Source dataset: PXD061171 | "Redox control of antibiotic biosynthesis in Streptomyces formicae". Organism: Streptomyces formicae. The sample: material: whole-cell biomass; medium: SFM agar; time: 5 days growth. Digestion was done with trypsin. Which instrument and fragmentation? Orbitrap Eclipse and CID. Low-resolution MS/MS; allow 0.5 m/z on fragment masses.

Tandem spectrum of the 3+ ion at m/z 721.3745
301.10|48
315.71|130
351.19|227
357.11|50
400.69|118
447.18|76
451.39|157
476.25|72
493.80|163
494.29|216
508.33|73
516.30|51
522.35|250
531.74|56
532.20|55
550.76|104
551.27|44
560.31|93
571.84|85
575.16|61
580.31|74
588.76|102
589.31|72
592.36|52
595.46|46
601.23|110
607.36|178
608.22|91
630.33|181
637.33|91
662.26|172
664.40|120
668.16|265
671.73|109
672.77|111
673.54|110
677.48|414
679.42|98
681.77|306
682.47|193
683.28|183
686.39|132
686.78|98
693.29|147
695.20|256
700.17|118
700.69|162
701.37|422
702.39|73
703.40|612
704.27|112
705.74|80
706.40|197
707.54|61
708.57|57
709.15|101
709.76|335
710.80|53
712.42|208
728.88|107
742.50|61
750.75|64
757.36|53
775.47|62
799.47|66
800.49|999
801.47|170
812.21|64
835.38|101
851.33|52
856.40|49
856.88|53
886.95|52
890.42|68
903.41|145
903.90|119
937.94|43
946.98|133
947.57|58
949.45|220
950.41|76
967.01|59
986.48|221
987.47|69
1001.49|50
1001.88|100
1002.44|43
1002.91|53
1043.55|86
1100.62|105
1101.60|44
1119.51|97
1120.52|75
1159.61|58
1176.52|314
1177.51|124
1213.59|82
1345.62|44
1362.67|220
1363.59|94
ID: [+304.2071]-PNNAVWGGLNEVLHSHN [firm]
Mods: a TMTpro tag on the N-terminus | Formula: C89[13C]7H145N27[15N]2O28 | Calculated monoisotopic mass: 2161.0989 Da | Precursor error: +1.3 ppm | Share of listed intensity explained: 47% | Cleavages seen: 14 of 16 | Source protein: 2,3,4,5-tetrahydropyridine-2,6-dicarboxylate N-succinyltransferase (dapD, A0A291Q5Z2) | Position in protein: 313-329 | Precursor neutral mass: 2161.102 Da
Marked peaks: y3 357.11, y4-H2O 476.25, y4 494.29, b2 516.30, y9²⁺ 531.74, b8²⁺ 550.76, y10²⁺ 560.31, y11²⁺ 588.76, y5 or b9²⁺ 607.36, b3 630.33, b10²⁺ 664.40, b16³⁺ 677.48, y12²⁺ 681.77, b4 701.37, b4 M+1 702.39, y6 706.40, y6 M+1 707.54, b11²⁺ 728.88, b5 800.49, b5 M+1 801.47, y7 835.38, b14²⁺ 903.41, b15²⁺ 946.98, y8 949.45, y8 M+1 950.41, b6 986.48, b6 M+1 987.47, b7 1043.55, b8 1100.62, b8 M+1 1101.60, y10 1119.51, y10 M+1 1120.52, y11 1176.52, y11 M+1 1177.51, b9 1213.59, y12-NH3 1345.62, y12 1362.67, y12 M+1 1363.59